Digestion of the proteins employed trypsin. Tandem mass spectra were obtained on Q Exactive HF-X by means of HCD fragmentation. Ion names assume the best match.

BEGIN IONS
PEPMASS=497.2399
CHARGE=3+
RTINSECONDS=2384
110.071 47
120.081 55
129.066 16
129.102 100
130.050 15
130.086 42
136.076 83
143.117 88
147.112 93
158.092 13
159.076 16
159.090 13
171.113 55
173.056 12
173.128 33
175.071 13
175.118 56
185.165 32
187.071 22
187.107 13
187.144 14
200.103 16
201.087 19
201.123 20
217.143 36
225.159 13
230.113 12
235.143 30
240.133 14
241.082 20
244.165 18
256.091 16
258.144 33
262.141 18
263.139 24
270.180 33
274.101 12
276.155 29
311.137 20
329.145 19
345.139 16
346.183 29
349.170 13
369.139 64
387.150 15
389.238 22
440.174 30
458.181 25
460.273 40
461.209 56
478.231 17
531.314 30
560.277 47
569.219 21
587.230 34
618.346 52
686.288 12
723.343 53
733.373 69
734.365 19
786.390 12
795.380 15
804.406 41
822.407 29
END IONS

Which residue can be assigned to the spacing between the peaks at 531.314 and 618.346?
The separation is 87.032, consistent with serine (S) at residue mass 87.032.

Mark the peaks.
y1-H2O	129.102
y1	147.112
y7	733.373
b3-H2O	369.139
y6	618.346
y1-NH3	130.086
y8	804.406
y4	460.273
b5	587.230
y2-H2O	258.144
y5	531.314
b4-H2O	440.174
y2	276.155
b4	458.181
y3	389.238
b5-H2O	569.219
internal-EQA-H2O	311.137
b2-H2O	241.082
internal-EQA	329.145
internal-ADS-H2O	256.091
internal-ADSA	345.139
b3	387.150
internal-SAA	230.113
y8-H2O	786.390
internal-ADS	274.101
b6	686.288

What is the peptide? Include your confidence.
  EEQAEVADSAALEK (near certain, 99%)

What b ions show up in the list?
b3, b4, b5 and b6.

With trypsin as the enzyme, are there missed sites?
No missed sites.

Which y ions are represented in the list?
y1, y2, y3, y4, y5, y6, y7 and y8.